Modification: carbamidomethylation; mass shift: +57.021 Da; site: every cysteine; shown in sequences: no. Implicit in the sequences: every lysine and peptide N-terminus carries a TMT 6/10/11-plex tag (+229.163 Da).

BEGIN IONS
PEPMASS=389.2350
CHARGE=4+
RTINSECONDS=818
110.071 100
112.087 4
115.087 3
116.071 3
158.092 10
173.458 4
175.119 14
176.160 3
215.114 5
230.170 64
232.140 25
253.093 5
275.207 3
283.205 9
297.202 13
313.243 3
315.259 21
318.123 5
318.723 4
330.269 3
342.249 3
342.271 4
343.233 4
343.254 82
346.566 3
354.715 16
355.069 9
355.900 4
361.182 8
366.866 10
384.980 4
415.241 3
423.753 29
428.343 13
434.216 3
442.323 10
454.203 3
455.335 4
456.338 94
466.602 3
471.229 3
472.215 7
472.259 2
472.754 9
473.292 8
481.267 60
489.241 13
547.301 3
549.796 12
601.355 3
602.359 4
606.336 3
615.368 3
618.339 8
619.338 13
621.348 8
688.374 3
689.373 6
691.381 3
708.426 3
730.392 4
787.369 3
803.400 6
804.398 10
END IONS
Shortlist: not identified
Measured neutral mass: 1552.911 Da

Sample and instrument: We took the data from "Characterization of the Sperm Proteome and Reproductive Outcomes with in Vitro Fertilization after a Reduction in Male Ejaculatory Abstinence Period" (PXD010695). Source species: Homo sapiens. Conditions of this sample: material: sperm from semen; clinical group: normal. Enzymatic digestion was performed using trypsin. The spectra come from Orbitrap Fusion, and fragmentation was by HCD.